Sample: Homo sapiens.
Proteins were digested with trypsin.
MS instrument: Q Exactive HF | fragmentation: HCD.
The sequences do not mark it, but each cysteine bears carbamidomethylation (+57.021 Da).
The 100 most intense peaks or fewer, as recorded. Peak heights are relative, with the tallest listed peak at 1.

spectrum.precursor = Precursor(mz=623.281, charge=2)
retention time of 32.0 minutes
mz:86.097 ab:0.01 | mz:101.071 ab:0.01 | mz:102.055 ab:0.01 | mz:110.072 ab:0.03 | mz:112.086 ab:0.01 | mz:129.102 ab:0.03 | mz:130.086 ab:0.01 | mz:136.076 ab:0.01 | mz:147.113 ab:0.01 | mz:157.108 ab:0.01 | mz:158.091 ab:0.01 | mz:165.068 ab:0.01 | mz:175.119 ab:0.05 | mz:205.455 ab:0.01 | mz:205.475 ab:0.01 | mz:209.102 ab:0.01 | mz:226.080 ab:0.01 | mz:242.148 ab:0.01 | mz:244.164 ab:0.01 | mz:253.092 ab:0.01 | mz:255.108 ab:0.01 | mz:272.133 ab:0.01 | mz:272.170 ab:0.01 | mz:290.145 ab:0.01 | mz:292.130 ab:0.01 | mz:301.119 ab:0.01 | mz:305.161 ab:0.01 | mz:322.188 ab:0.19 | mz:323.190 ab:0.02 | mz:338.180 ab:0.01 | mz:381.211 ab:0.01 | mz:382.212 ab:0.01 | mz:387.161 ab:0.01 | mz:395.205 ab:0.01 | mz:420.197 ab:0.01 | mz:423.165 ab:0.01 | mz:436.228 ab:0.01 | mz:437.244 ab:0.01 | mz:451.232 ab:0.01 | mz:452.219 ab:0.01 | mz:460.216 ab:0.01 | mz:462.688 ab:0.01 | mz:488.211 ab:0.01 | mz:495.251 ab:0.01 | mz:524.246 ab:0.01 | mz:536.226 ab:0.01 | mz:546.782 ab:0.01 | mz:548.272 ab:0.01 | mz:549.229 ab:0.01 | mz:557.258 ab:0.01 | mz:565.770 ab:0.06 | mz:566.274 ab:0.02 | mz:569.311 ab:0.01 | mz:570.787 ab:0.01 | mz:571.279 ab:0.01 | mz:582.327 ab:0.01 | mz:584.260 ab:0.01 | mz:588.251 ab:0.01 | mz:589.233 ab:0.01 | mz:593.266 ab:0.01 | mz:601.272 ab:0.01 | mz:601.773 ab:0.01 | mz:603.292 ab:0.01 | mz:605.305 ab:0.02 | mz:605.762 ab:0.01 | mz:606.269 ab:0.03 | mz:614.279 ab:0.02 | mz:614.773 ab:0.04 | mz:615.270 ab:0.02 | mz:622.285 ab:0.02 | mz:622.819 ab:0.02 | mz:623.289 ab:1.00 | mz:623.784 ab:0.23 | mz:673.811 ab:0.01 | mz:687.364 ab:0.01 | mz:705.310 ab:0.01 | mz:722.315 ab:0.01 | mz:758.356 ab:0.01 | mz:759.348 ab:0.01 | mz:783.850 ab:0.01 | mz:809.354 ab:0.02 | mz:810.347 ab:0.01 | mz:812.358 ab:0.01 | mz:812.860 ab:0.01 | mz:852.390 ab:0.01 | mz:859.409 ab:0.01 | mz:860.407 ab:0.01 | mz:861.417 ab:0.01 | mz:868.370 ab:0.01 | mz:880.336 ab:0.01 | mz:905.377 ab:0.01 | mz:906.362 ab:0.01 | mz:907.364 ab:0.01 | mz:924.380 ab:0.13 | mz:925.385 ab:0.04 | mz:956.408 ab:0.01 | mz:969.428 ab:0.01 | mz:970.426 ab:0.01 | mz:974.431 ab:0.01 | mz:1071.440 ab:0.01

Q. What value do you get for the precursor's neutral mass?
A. Taking the proton mass 1.00728 off the m/z and then multiplying by 2 gives 1244.547 Da.

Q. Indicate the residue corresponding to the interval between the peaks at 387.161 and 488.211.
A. Gap 101.050: threonine (T), residue mass 101.048.

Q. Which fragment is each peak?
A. 175.119: y1 +R, 322.188: y2 +F, 524.246: y4 +SD, 758.356: y6 +PH, 859.409: y7 +T, 974.431: y8 +D, 565.770: y9²⁺ +R, 272.133: b2 +DR, 387.161: b3 +D, 488.211: b4 +T, 722.315: b6 +PH, 809.354: b7 +S, 924.380: b8 +D, 462.688: b8²⁺, 1071.440: b9 +F, 536.226: b9²⁺, 157.108: y1-H2O, 158.091: y1-NH3, 305.161: y2-NH3, 956.408: y8-H2O, 557.258: y9-NH3²⁺, 255.108: b2-NH3, 906.362: b8-H2O, 907.364: b8-NH3, 460.216: a4, 614.279: parent-H2O²⁺, 614.773: parent-NH3²⁺, 110.072: immonium H, 112.086: immonium R-NH3, 323.190: y2 isotope, 566.274: y9²⁺ isotope, 615.270: parent-NH3²⁺ isotope, 860.407: y7 isotope, 925.385: b8 isotope

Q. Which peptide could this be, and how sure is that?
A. DRDTPHSDFR
Confidence: 90%

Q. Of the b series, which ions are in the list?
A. b2, b3, b4, b6, b7, b8 and b9.